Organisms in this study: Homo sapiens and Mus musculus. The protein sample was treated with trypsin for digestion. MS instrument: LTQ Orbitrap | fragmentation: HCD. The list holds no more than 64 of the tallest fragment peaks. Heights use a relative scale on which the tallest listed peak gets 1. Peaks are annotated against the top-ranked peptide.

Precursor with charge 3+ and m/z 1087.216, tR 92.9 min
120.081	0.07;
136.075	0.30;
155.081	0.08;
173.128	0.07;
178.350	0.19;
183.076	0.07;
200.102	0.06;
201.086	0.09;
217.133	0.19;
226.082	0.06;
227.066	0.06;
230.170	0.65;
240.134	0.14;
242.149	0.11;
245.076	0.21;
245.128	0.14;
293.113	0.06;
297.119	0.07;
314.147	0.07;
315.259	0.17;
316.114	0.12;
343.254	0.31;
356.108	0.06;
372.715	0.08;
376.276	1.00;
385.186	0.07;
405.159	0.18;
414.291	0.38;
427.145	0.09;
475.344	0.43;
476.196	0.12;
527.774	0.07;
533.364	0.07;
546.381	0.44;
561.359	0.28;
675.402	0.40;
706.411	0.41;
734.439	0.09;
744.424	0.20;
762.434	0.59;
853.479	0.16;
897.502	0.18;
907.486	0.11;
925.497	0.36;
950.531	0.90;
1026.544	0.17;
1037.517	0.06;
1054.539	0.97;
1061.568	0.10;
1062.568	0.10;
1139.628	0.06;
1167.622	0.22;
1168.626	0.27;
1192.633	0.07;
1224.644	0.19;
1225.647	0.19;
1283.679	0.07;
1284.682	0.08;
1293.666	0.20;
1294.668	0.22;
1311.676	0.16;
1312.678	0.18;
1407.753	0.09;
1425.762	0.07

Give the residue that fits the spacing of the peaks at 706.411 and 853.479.
They sit 147.068 apart, and that matches phenylalanine (F) (residue mass 147.068).

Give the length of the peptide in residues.
25 amino acid residues.

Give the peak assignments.
mz,ion
376.28,y1 +K(+229.16)
475.34,y2 +V
546.38,y3 +A
706.41,y4 +C(+57.02)
853.48,y5 +F
950.53,y6 +P
1192.63,y8 +NQ
343.25,b1 +(+229.16)-I
414.29,b2 +A
561.36,b3 +F
675.40,b4 +N
762.43,b5 +S
925.50,b6 +Y
1054.54,b7 +E
1167.62,b8 +L
1224.64,b9 +G
1311.68,b10 +S
1061.57,y7-NH3
744.42,b5-H2O
907.49,b6-H2O
1037.52,b7-NH3
1293.67,b10-H2O
315.26,a1
533.36,a3
734.44,a5
897.50,a6
1026.54,a7
1139.63,a8
1283.68,a10
183.08,int AE-H2O
200.10,int QA
201.09,int AE
217.13,int PF-CO
227.07,int ED-H2O
242.15,int LQ
245.08,int ED
245.13,int PF
293.11,int YE
314.15,int ANQ
316.11,int AED
405.16,int PFC(+57.02)
476.20,int PFC(+57.02)A
120.08,Imm-F
136.08,Imm-Y
230.17,intact tag
1062.57,y7-NH3 isotope
1168.63,b8 isotope
1225.65,b9 isotope
1284.68,a10 isotope
1294.67,b10-H2O isotope
1312.68,b10 isotope

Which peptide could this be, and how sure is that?
(+229.16)-IAFNSYELGSLQAEDEANQPFC(+57.02)AVK(+229.16) (prob. 99%)

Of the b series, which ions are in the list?
b1, b2, b3, b4, b5, b6, b7, b8, b9 and b10.

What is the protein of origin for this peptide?
Protein kinase C delta type (PRKCD, Q05655, Homo sapiens), residues 7 to 31.